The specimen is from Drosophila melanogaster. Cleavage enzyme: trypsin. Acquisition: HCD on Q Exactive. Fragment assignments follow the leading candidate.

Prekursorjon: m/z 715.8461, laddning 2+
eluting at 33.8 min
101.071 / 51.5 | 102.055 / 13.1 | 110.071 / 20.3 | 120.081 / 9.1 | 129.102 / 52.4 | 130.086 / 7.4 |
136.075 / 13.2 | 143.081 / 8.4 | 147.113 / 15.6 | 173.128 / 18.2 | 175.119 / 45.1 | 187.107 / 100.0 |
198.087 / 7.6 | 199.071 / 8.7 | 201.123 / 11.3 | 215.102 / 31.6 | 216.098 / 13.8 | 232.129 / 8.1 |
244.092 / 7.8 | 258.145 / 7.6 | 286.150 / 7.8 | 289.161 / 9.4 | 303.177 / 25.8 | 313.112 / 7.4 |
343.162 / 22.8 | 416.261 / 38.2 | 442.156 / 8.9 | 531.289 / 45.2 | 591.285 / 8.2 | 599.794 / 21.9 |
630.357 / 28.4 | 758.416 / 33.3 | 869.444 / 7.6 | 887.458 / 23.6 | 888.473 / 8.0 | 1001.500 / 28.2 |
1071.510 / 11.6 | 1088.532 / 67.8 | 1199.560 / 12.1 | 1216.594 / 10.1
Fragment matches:
m/z 187.107: a2
m/z 1088.532: y9
m/z 101.071: imm. Q
m/z 531.289: y4
m/z 175.119: y1
m/z 416.261: y3
m/z 758.416: y6
m/z 215.102: b2
m/z 630.357: y5
m/z 1001.500: y8
m/z 303.177: y2
m/z 887.458: y7
m/z 343.162: b3
m/z 599.794: y10-18^2+
m/z 216.098: int. QS
m/z 102.055: imm. E
m/z 1199.560: y10-17
m/z 1071.510: y9-17
m/z 1216.594: y10
m/z 286.150: y2-17
m/z 244.092: int. NE
m/z 869.444: y7-18
m/z 198.087: int. QS-18
Proposed peptide: N(deam)VQSNEQVDIQR
Match confidence: 98%
Could also be: none in contention
Mods: deamidation on N1
Elemental formula: C57H95N19O24
Theoretical neutral mass: 1429.6797 Da
Share of listed intensity explained: 75%
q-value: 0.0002
Protein match: Cwc25 (Cwc25, Q9VQF5)
Residues: 139-150
Species: Drosophila melanogaster
Neutral mass: 1429.678 Da
Residues whose order the peaks leave open: N1-V2